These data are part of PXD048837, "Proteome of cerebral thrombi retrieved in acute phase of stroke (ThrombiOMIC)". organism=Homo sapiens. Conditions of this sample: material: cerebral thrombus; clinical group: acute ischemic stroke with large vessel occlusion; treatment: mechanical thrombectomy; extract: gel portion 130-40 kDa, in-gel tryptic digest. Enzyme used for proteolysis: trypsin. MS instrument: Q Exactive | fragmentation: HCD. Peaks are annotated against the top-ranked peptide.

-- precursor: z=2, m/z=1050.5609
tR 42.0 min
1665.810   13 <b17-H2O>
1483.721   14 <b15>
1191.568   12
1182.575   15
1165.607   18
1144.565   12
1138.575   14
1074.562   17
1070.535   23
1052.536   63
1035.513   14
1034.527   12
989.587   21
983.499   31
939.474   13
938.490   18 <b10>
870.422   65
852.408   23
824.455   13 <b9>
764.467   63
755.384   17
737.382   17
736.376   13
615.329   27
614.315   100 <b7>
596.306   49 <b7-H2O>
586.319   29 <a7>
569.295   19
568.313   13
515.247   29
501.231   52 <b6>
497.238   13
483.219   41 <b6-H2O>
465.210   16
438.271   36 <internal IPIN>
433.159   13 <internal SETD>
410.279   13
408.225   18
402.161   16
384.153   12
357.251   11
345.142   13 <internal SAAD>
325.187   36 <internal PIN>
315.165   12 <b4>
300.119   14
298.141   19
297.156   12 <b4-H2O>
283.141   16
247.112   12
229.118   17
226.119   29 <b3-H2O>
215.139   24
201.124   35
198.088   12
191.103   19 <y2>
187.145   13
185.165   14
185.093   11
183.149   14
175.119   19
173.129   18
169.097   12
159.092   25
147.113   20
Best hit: VGSAADIPINISETDLSLLTA, 0.90
Modified residues: none
Molecular formula: C91H154N22O34
Theoretical neutral mass: 2099.0998 Da
Mass error: +3.6 ppm
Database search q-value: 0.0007
From protein: Filamin-A (FLNA, P21333)
Protein positions: 1965-1985
Taxon: Homo sapiens
Precursor neutral mass: 2099.107 Da
Order not fixed by the main ion series: V1-A4, A5-D6, P8-I9, I11-D15, L16-L19, T20-A21